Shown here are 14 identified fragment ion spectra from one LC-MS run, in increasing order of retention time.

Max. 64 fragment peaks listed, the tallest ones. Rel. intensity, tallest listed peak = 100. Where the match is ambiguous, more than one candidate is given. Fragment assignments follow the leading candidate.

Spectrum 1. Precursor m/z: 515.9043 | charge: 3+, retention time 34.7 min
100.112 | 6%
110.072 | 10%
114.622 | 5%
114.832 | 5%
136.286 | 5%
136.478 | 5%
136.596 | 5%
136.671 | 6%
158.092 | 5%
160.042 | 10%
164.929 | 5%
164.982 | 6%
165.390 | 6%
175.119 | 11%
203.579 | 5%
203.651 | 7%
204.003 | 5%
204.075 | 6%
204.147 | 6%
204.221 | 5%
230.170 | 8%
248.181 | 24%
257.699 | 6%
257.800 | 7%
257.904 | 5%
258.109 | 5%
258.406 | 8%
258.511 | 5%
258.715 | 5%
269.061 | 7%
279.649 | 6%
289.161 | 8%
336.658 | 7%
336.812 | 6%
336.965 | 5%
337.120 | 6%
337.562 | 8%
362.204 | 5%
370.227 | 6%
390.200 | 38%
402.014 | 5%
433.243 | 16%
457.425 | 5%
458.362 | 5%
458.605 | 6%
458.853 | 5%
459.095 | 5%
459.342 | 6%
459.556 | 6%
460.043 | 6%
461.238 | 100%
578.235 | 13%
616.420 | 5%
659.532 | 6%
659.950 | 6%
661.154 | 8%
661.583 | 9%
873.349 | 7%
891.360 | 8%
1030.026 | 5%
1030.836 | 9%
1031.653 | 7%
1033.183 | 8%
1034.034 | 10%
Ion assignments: y_1 at 175.119 | y_3 at 289.161 | y_5 at 578.235 | y_8 at 891.360 | b_1 at 390.200 | b_2 at 461.238 | y_1-NH3 at 158.092 | y_8-H2O at 873.349 | a_1 at 362.204 | a_2 at 433.243 | tag ion at 230.170
Candidates, best first: {"(tmt)-C(cam)APPPTDC(cam)EGGR": "99%"}
Chemical formula: C59[13C]4H101N18[15N]O22S2 | Residues the ladder does not order: P5-D7, C8-E9

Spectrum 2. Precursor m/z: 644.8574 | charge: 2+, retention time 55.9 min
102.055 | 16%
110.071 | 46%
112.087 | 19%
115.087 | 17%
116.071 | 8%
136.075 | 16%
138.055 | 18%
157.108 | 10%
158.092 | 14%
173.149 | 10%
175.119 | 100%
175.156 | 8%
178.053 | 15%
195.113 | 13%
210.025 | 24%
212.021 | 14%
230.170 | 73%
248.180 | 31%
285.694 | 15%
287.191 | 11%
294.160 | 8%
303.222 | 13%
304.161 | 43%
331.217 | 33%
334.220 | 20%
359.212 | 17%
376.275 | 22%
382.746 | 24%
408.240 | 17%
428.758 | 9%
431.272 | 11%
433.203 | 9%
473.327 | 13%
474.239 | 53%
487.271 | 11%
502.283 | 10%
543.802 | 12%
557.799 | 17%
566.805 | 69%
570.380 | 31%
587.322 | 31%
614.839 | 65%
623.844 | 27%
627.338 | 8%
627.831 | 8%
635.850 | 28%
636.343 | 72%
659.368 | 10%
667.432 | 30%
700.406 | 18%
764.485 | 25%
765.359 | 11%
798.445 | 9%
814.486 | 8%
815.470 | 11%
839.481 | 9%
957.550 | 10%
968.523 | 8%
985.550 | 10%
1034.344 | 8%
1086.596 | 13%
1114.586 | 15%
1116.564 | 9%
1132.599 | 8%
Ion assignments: y_1 at 175.119 | y_2 at 304.161 | y_3 at 433.203 | y_6 at 815.470 | y_6++ at 408.240 | b_1 at 359.212 | b_2 at 474.239 | b_3 at 587.322 | b_4 at 700.406 | b_5++ at 428.758 | b_6 at 985.550 | b_7 at 1114.586 | b_7++ at 557.799 | y_1-H2O at 157.108 | y_1-NH3 at 158.092 | y_6-NH3 at 798.445 | b_5-NH3 at 839.481 | b_6-NH3 at 968.523 | a_1 at 331.217 | a_6 at 957.550 | a_7 at 1086.596 | precursor-H2O++ at 635.850 | precursor-NH3++ at 636.343 | E immonium at 102.055 | R-NH3 immonium at 112.087 | tag ion at 230.170
Candidates, best first: {"(tmt)-EDLIREER": "99%"}
Chemical formula: C51[13C]4H94N15[15N]O19 | Residues the ladder does not order: none

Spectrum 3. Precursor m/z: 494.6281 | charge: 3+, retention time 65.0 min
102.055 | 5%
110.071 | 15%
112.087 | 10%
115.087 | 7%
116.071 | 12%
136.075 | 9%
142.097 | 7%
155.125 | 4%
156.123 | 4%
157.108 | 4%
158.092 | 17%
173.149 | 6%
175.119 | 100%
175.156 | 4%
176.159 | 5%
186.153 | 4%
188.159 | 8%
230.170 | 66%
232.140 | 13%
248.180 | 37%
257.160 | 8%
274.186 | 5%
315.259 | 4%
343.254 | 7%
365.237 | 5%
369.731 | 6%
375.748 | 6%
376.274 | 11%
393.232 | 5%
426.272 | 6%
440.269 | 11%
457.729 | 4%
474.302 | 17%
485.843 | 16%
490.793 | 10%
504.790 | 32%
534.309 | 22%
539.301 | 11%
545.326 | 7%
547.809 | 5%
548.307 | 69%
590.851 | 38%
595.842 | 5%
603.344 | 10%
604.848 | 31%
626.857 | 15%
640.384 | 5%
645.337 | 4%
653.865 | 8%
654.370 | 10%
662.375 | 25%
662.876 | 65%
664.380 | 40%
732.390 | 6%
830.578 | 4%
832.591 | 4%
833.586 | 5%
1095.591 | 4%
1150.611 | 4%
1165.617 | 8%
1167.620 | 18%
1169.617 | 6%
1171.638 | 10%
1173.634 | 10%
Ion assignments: y_1 at 175.119 | y_2 at 274.186 | y_4 at 474.302 | y_5 at 603.344 | y_6 at 732.390 | y_7++ at 545.326 | b_1 at 393.232 | b_2++ at 375.748 | b_3++ at 440.269 | b_4++ at 504.790 | b_5++ at 548.307 | b_6++ at 604.848 | y_1-H2O at 157.108 | y_1-NH3 at 158.092 | y_2-NH3 at 257.160 | b_5-H2O++ at 539.301 | b_6-H2O++ at 595.842 | a_1 at 365.237 | E immonium at 102.055 | R-NH3 immonium at 112.087 | Y immonium at 136.075 | tag ion at 230.170
Candidates, best first: {"(tmt)-YK(tmt)EESLVR": "99%"}
Chemical formula: C61[13C]8H114N14[15N]2O19 | Residues the ladder does not order: none

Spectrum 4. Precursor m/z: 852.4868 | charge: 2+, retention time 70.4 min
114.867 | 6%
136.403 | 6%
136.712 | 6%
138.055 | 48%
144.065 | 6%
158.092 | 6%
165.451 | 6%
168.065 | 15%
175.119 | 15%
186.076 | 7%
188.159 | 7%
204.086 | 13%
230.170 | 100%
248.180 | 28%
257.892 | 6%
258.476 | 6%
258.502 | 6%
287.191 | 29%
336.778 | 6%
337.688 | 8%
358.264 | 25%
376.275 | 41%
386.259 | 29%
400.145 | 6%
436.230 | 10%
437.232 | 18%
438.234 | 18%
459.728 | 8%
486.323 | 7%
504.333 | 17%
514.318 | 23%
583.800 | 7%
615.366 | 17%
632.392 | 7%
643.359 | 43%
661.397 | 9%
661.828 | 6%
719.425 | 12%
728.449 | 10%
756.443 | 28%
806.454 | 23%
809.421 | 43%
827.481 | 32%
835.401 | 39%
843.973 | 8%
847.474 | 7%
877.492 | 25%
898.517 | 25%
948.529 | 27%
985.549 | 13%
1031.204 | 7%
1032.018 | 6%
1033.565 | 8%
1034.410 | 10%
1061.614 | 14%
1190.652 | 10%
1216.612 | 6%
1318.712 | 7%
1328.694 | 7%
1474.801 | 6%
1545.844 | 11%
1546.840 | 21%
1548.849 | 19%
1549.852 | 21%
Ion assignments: y_1 at 376.275 | y_2 at 504.333 | y_3 at 632.392 | y_4 at 719.425 | y_5 at 806.454 | y_6 at 877.492 | y_7 at 948.529 | y_8 at 1061.614 | y_9 at 1190.652 | y_10 at 1318.712 | b_1 at 287.191 | b_2 at 386.259 | b_3 at 514.318 | b_4 at 643.359 | b_5 at 756.443 | b_6 at 827.481 | b_7 at 898.517 | b_8 at 985.549 | b_11 at 1328.694 | y_3-NH3 at 615.366 | a_2 at 358.264 | a_3 at 486.323 | a_5 at 728.449 | precursor-NH3++ at 843.973 | tag ion at 230.170
Candidates, best first: {"(tmt)-GVQELAASSQQK(tmt)": "99%"}
Chemical formula: C67[13C]8H128N18[15N]2O24 | Residues the ladder does not order: none

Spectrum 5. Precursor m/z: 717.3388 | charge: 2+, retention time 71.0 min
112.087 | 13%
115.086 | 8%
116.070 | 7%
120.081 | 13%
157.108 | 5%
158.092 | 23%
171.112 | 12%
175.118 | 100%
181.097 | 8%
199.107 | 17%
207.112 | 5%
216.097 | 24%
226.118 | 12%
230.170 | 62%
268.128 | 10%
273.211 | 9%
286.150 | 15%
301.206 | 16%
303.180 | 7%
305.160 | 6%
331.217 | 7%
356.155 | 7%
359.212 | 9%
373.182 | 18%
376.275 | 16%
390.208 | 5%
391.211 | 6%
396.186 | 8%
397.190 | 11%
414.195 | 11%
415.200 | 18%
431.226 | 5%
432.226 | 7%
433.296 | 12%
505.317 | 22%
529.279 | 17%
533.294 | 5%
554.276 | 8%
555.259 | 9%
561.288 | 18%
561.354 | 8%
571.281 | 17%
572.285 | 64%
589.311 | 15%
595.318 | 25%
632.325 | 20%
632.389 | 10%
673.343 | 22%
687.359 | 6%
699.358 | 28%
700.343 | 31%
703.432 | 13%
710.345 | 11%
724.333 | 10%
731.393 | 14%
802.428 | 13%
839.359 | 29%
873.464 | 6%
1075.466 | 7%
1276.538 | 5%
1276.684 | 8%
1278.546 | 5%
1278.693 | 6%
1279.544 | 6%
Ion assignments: y_1 at 175.118 | y_5 at 595.318 | y_6 at 710.345 | y_9 at 1075.466 | b_1 at 359.212 | b_4 at 724.333 | b_5 at 839.359 | y_1-H2O at 157.108 | y_1-NH3 at 158.092 | y_2-NH3 at 305.160 | y_3-H2O at 391.211 | a_1 at 331.217 | R-NH3 immonium at 112.087 | F immonium at 120.081 | tag ion at 230.170
Candidates, best first: {"(tmt)-ESYDDVSSFR": "90%"}
Chemical formula: C59[13C]4H93N14[15N]O23 | Residues the ladder does not order: S2-D4, V6-F9

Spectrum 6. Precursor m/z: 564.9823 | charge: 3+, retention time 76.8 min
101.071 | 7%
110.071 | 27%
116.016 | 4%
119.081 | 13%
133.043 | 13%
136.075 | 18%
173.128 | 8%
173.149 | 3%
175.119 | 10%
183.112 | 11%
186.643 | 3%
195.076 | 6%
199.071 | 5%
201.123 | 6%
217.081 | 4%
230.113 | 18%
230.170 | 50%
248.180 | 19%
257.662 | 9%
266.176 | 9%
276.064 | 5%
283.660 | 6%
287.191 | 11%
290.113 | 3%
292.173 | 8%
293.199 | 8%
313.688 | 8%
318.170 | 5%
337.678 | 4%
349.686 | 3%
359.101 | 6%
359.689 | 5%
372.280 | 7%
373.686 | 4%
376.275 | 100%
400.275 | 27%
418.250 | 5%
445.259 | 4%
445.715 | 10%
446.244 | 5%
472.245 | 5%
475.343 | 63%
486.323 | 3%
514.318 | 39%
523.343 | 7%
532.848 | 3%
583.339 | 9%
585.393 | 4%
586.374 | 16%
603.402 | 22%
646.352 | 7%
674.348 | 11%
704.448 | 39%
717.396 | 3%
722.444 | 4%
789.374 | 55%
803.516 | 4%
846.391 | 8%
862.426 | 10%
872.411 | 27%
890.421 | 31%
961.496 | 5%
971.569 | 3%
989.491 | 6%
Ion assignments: y_1 at 376.275 | y_2 at 475.343 | y_3 at 603.402 | y_4 at 704.448 | y_5 at 803.516 | b_1 at 287.191 | b_2 at 400.275 | b_3 at 514.318 | b_4 at 674.348 | b_5 at 789.374 | b_6 at 890.421 | b_7 at 989.491 | y_3-H2O at 585.393 | y_3-NH3 at 586.374 | b_6-H2O at 872.411 | a_2 at 372.280 | a_3 at 486.323 | a_4 at 646.352 | a_6 at 862.426 | a_7 at 961.496 | int. TV-CO at 173.128 | int. TV-H2O at 183.112 | int. DT-H2O at 199.071 | int. TV at 201.123 | int. DT at 217.081 | int. TQ at 230.113 | int. C(cam)D at 276.064 | Q immonium at 101.071 | C(cam) immonium at 133.043 | tag ion at 230.170
Candidates, best first: {"(tmt)-GLNC(cam)DTVTQVK(tmt)": "99%"}
Chemical formula: C66[13C]8H127N17[15N]2O23S | Residues the ladder does not order: none

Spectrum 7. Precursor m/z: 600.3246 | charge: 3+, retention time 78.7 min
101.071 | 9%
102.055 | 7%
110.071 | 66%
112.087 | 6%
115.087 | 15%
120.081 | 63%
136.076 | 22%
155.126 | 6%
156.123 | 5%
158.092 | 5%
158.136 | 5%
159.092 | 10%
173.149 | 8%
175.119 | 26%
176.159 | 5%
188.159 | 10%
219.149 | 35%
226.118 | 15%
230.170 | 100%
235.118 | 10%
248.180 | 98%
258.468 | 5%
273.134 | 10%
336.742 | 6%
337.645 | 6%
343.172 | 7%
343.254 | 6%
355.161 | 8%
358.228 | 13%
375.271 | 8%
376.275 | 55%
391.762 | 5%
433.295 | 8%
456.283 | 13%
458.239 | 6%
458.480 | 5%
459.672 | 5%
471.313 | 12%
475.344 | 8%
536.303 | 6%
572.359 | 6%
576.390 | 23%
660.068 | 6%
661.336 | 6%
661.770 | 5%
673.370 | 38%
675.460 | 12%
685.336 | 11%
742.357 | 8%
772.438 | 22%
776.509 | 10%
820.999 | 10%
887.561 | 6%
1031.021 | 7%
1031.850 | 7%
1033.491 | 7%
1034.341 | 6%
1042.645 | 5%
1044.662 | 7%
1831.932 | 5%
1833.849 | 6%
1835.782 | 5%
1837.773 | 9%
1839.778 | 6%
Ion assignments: y_1 at 175.119 | y_6 at 685.336 | y_6++ at 343.172 | y_7 at 742.357 | b_1 at 343.254 | b_2 at 471.313 | b_4 at 673.370 | b_5 at 772.438 | y_1-NH3 at 158.092 | Q immonium at 101.071 | R-NH3 immonium at 112.087 | tag ion at 230.170
Candidates, best first: {"(tmt)-LQSDVLATGPANNNR": "90%"}
Chemical formula: C72[13C]4H128N23[15N]O26 | Residues the ladder does not order: S3-D4, L6-T8, P10-N14

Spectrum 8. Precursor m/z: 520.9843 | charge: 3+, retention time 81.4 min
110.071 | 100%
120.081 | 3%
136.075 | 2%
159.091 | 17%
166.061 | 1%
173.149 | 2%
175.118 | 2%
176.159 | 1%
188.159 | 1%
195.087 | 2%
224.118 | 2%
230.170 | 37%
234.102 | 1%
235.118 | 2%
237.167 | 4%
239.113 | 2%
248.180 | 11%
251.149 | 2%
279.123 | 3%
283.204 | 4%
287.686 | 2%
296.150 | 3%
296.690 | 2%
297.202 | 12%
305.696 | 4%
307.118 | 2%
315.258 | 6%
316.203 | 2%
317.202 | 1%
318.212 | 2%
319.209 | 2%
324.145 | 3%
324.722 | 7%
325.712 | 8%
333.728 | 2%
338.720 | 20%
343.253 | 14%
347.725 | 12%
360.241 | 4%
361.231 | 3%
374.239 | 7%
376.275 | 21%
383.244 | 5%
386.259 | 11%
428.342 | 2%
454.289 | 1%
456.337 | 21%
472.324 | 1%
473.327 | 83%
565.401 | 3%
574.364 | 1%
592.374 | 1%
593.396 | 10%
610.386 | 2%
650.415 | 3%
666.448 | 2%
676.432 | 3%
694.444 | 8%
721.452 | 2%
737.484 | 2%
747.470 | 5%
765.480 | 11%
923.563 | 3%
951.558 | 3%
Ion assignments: y_1 at 376.275 | y_2 at 473.327 | y_2++ at 237.167 | y_3 at 610.386 | y_3++ at 305.696 | b_1 at 343.253 | b_2 at 456.337 | b_3 at 593.396 | b_3++ at 297.202 | b_4 at 694.444 | b_4++ at 347.725 | b_5 at 765.480 | b_5++ at 383.244 | b_6 at 951.558 | y_3-H2O at 592.374 | b_4-H2O at 676.432 | b_4-H2O++ at 338.720 | b_5-H2O at 747.470 | b_5-H2O++ at 374.239 | a_1 at 315.258 | a_2 at 428.342 | a_3 at 565.401 | a_4 at 666.448 | a_5 at 737.484 | a_6 at 923.563 | int. HP at 235.118 | int. HT at 239.113 | int. LH at 251.149 | int. WH-CO at 296.150 | int. WH at 324.145 | H immonium at 110.071 | W immonium at 159.091 | tag ion at 230.170
Candidates, best first: {"(tmt)-ILHTAWHPK(tmt)": "99%"}
Chemical formula: C69[13C]8H119N17[15N]2O15 | Residues the ladder does not order: none

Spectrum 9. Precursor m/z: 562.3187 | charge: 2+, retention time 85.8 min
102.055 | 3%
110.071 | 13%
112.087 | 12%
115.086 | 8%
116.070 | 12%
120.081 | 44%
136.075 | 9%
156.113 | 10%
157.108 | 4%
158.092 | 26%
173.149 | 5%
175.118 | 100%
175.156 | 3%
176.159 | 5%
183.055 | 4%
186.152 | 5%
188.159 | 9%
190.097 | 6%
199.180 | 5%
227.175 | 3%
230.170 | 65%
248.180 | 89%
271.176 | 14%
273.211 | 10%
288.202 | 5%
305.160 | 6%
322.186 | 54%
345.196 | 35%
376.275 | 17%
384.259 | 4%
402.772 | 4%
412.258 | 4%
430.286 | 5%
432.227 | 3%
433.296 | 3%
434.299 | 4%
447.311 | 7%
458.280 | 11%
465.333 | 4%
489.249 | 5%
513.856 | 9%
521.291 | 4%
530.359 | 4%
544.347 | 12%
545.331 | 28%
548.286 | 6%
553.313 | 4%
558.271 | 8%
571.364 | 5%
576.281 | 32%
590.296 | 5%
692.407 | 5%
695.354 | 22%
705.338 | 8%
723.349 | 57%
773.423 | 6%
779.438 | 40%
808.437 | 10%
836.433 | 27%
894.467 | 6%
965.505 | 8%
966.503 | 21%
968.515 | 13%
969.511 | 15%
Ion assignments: y_1 at 175.118 | y_2 at 288.202 | y_6 at 692.407 | y_7 at 779.438 | b_1 at 345.196 | b_2 at 432.227 | b_3 at 489.249 | b_4 at 576.281 | b_5 at 723.349 | b_6 at 836.433 | y_1-H2O at 157.108 | y_1-NH3 at 158.092 | y_2-NH3 at 271.176 | y_3-NH3 at 384.259 | b_4-H2O at 558.271 | b_5-H2O at 705.338 | a_4 at 548.286 | a_5 at 695.354 | a_6 at 808.437 | precursor-H2O++ at 553.313 | int. LL-CO at 199.180 | int. LL at 227.175 | R-NH3 immonium at 112.087 | F immonium at 120.081 | tag ion at 230.170
Candidates, best first: {"(tmt)-DSGSFLLR": "99%"}
Chemical formula: C47[13C]4H83N12[15N]O15 | Residues the ladder does not order: none

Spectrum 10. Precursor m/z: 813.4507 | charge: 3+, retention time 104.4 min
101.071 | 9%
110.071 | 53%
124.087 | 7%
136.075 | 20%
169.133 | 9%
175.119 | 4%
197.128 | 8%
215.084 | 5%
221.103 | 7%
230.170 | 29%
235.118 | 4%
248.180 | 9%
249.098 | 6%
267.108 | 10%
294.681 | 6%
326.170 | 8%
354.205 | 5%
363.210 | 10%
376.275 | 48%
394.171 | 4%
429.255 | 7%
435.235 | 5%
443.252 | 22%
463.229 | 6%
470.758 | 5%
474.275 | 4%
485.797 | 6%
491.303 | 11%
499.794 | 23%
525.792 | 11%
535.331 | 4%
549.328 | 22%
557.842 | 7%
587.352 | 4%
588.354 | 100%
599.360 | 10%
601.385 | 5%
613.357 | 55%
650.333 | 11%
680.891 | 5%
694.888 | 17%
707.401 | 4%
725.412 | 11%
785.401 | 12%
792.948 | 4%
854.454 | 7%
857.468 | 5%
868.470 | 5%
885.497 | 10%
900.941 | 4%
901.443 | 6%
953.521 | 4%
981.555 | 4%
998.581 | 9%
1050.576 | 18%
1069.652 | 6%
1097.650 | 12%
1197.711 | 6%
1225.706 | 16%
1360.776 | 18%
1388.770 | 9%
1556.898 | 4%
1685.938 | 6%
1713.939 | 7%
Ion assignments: y_1 at 376.275 | y_2 at 491.303 | y_3 at 588.354 | y_3++ at 294.681 | y_4 at 725.412 | y_4++ at 363.210 | y_5 at 854.454 | y_6 at 953.521 | y_7 at 1050.576 | y_7++ at 525.792 | b_5 at 885.497 | b_5++ at 443.252 | b_6 at 998.581 | b_6++ at 499.794 | b_7 at 1097.650 | b_7++ at 549.328 | b_8 at 1225.706 | b_8++ at 613.357 | b_9 at 1388.770 | b_9++ at 694.888 | b_11++ at 792.948 | b_12 at 1713.939 | b_12++ at 857.468 | y_2-NH3 at 474.275 | y_4-H2O at 707.401 | y_4-H2O++ at 354.205 | b_5-NH3 at 868.470 | b_6-NH3 at 981.555 | a_7 at 1069.652 | a_8 at 1197.711 | a_9 at 1360.776 | a_12 at 1685.938 | int. PV-CO at 169.133 | int. PV at 197.128 | int. HP at 235.118 | int. EH-H2O at 249.098 | int. EH at 267.108 | int. PVE at 326.170 | int. PVEH at 463.229 | Q immonium at 101.071 | H immonium at 110.071 | Y immonium at 136.075 | tag ion at 230.170
Candidates, best first: {"(tmt)-RELQELVQYPVEHPDK(tmt)": "99%"}
Chemical formula: C104[13C]8H178N26[15N]2O32 | Residues the ladder does not order: R1-E5

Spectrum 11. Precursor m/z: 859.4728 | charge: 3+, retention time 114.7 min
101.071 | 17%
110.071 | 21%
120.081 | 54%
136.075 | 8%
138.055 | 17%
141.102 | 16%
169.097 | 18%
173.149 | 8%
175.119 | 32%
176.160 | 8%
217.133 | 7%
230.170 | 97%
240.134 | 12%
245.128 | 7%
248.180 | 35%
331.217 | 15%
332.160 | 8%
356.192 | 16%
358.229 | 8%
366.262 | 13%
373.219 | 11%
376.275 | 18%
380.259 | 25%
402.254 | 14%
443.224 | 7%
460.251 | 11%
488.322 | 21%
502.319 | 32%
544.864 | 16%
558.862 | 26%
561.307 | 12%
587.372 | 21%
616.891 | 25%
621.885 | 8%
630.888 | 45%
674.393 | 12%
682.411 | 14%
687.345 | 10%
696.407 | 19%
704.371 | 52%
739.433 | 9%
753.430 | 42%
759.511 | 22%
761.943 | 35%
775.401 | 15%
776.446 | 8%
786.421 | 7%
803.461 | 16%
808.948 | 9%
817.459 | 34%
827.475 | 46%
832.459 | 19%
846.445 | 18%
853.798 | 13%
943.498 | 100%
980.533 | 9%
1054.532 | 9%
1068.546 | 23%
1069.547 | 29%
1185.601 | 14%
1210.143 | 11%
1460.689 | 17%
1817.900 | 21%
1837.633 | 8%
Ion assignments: y_1 at 175.119 | y_3 at 373.219 | y_4 at 460.251 | y_6 at 704.371 | y_7 at 775.401 | y_8 at 846.445 | y_9 at 943.498 | y_11 at 1185.601 | y_14 at 1460.689 | y_17 at 1817.900 | b_1 at 331.217 | b_2 at 402.254 | b_3 at 759.511 | b_3++ at 380.259 | b_5++ at 502.319 | b_6++ at 558.862 | b_7++ at 587.372 | b_8++ at 630.888 | b_9++ at 696.407 | b_10++ at 753.430 | b_11++ at 817.459 | y_3-NH3 at 356.192 | y_4-NH3 at 443.224 | y_6-NH3 at 687.345 | y_10-NH3 at 1054.532 | b_8-H2O++ at 621.885 | b_11-NH3++ at 808.948 | precursor-NH3+++ at 853.798 | int. PA-CO at 141.102 | int. PA at 169.097 | int. PF-CO at 217.133 | int. PAA at 240.134 | int. PF at 245.128 | int. PFS at 332.160 | Q immonium at 101.071 | F immonium at 120.081 | tag ion at 230.170
Candidates, best first: {"(tmt)-TAK(tmt)PFLGSMNQPAAPFSPTR": "99%"}
Chemical formula: C111[13C]8H188N28[15N]2O31S | Residues the ladder does not order: P4-F5, P15-F16, P18-T19

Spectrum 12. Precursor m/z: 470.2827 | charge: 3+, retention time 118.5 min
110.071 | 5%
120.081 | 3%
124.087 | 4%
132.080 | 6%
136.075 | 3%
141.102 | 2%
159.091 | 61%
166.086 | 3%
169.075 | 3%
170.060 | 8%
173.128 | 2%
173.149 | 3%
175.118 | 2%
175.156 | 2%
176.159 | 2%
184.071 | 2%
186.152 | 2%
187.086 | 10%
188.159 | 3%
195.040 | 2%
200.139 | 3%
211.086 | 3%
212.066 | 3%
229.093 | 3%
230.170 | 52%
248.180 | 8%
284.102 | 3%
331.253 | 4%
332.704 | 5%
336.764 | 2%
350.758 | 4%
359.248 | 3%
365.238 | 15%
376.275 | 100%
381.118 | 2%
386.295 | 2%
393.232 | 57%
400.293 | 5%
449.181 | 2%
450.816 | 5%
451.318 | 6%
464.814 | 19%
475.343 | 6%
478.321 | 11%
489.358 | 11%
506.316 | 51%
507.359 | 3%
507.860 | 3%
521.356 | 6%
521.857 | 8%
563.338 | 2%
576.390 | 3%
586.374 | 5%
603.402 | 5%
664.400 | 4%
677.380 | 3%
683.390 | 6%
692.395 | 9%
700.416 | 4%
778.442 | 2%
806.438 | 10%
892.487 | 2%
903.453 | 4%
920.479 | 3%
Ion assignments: y_1 at 376.275 | y_2 at 489.358 | y_3 at 603.402 | b_1 at 393.232 | b_2 at 506.316 | b_3 at 692.395 | b_4 at 806.438 | b_5 at 920.479 | y_1-NH3 at 359.248 | y_3-NH3 at 586.374 | y_4-NH3 at 700.416 | b_5-NH3 at 903.453 | a_1 at 365.238 | a_2 at 478.321 | a_3 at 664.400 | a_4 at 778.442 | a_5 at 892.487 | int. NN at 229.093 | Y immonium at 136.075 | W immonium at 159.091 | tag ion at 230.170
Candidates, best first: {"(tmt)-YLWNNIK(tmt)": "99%"}
Chemical formula: C62[13C]8H107N13[15N]2O15 | Residues the ladder does not order: none

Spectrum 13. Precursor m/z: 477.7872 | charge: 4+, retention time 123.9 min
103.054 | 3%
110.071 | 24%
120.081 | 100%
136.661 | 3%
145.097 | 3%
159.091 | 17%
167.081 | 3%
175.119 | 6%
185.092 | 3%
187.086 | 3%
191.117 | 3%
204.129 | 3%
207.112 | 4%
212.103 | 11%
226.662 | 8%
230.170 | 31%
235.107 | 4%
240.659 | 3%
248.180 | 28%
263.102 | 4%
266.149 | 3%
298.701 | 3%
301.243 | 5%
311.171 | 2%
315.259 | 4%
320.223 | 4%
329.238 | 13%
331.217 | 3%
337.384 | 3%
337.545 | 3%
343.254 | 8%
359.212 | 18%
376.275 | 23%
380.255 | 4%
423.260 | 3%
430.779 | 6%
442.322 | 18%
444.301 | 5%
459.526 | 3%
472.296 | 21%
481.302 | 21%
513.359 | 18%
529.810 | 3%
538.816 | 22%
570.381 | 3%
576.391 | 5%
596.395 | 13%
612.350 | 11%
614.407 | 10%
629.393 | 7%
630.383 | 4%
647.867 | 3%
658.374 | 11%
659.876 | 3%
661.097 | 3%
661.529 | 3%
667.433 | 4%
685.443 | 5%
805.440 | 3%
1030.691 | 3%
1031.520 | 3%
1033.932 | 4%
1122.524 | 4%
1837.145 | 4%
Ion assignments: y_1 at 376.275 | y_5++ at 380.255 | y_6++ at 430.779 | y_7++ at 481.302 | y_8++ at 538.816 | y_9++ at 612.350 | y_10++ at 647.867 | b_1 at 329.238 | b_2 at 442.322 | b_3 at 513.359 | b_4 at 614.407 | b_5 at 685.443 | y_4-NH3 at 629.393 | y_7-H2O++ at 472.296 | y_8-H2O++ at 529.810 | b_4-H2O at 596.395 | b_5-H2O at 667.433 | a_1 at 301.243 | int. FD-CO at 235.107 | int. FD at 263.102 | F immonium at 120.081 | tag ion at 230.170
Candidates, best first: {"(tmt)-VLATAFDTTLGGRK(tmt)": "99%"}
Chemical formula: C80[13C]8H148N20[15N]2O24 | Residues the ladder does not order: L10-R13

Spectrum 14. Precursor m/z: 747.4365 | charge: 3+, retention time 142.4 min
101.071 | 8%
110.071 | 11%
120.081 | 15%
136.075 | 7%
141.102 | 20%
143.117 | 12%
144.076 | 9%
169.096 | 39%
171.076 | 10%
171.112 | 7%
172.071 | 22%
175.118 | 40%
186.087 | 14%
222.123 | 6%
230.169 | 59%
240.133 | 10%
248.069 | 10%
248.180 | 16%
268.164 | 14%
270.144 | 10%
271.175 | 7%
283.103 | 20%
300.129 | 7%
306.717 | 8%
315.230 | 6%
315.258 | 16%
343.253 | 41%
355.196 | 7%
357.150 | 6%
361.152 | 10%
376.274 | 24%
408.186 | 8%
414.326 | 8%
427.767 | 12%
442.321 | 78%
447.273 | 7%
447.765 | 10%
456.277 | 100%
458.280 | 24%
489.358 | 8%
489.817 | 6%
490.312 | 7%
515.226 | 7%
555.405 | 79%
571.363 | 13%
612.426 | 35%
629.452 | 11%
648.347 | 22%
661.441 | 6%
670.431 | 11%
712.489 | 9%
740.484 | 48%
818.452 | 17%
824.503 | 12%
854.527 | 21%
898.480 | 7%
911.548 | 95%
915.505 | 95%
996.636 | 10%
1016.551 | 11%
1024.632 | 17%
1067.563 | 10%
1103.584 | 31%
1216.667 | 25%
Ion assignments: y_1 at 175.118 | y_5 at 648.347 | y_7 at 818.452 | y_8 at 915.505 | y_9 at 1016.551 | y_10 at 1103.584 | y_11 at 1216.667 | b_1 at 343.253 | b_2 at 442.321 | b_3 at 555.405 | b_4 at 612.426 | b_5 at 740.484 | b_6 at 854.527 | b_7 at 911.548 | b_8 at 1024.632 | y_2-NH3 at 271.175 | y_8-NH3 at 898.480 | a_1 at 315.258 | a_2 at 414.326 | a_5 at 712.489 | a_8 at 996.636 | int. PA-CO at 141.102 | int. IG-CO at 143.117 | int. NG-CO at 144.076 | int. PA at 169.096 | int. IG at 171.112 | int. NG at 172.071 | int. GQ at 186.087 | int. SC(cam) at 248.069 | int. PAV at 268.164 | int. TPA at 270.144 | int. GQN at 300.129 | int. PAVS at 355.196 | int. GQNG at 357.150 | int. SC(cam)I at 361.152 | int. PAVSC(cam) at 515.226 | Q immonium at 101.071 | tag ion at 230.169
Candidates, best first: {"(tmt)-LVIGQNGILSTPAVSC(cam)IIR": "99%"}
Chemical formula: C96[13C]4H175N26[15N]O28S | Residues the ladder does not order: A13-V14, S15-I18
Probable co-eluting peptide: (tmt)-LDLVYTALK(tmt), 2+, precursor 747.47. Ions: y_1 at 376.274 | b_2 at 458.280 | y_2 at 489.358 | b_3 at 571.363 | y_4 at 661.441 | b_4 at 670.431 | y_5 at 824.503

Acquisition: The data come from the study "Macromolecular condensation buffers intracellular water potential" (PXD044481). The sample under study is from Mus musculus. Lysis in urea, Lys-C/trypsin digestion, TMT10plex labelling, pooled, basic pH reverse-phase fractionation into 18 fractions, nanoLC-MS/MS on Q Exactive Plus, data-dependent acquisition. Recorded for this sample: material: primary lung fibroblasts; tmt channels: control, hypoosmotic, hyperosmotic, low temperature, high temperature (duplicates) mixed in one run. Proteins were digested with trypsin. The fragments were produced by HCD.